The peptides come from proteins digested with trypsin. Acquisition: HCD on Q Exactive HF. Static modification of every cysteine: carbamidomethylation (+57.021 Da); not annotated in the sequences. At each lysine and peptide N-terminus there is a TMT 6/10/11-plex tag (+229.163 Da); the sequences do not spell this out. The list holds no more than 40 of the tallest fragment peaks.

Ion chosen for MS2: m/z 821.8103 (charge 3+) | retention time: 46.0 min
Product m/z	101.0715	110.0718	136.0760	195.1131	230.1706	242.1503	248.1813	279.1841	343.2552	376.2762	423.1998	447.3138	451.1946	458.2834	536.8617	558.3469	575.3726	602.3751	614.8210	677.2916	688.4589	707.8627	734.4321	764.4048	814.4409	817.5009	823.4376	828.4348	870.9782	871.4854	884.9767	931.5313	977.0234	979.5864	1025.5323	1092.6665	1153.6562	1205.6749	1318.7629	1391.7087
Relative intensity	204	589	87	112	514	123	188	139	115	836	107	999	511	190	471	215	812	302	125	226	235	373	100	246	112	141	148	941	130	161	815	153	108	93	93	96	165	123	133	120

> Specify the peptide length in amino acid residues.
It has 14 residues.

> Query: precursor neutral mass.
It is 2462.409 Da, since (m/z − 1.00728) × 3 gives that value.

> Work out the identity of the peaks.
Imm-H	110.07
Imm-Y	136.08
cleaved tag	230.17
b(1)	343.26
y(1)	376.28
b(2)	458.28
y(5)^2	536.86
y(3)	602.38
b(4)	734.43
b(5)	871.49
b(11)^2	931.53
b(9)	1391.71

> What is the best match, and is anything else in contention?
1. IDIYHYELDIKPEK (confidence 99%)